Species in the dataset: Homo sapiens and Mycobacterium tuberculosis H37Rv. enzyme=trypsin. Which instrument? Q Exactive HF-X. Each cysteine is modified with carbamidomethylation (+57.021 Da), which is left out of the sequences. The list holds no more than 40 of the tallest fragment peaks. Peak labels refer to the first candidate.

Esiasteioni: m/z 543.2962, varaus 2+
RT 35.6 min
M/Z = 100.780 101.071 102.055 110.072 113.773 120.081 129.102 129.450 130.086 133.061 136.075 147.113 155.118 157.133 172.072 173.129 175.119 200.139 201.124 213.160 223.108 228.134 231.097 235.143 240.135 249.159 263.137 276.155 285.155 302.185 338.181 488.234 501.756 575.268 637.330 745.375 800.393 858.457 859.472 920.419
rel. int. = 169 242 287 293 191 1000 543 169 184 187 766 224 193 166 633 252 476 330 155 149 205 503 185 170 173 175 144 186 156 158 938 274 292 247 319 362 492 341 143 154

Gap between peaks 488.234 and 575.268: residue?
A residue mass of 87.032, that of serine (S), matches the observed gap of 87.034.

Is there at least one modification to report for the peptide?
Modifications to report: none.

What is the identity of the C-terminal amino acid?
It is lysine (K).

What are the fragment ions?
y1 147.113 | y2 276.155 | y4 488.234 | y5 575.268 | y7 745.375 | y8 858.457 | b2 228.134 | y1-H2O 129.102 | y1-NH3 130.086 | a2 200.139 | internal NLG 285.155 | imm(E) 102.055

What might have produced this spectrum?
INLGLSPDEK
Probability: 99%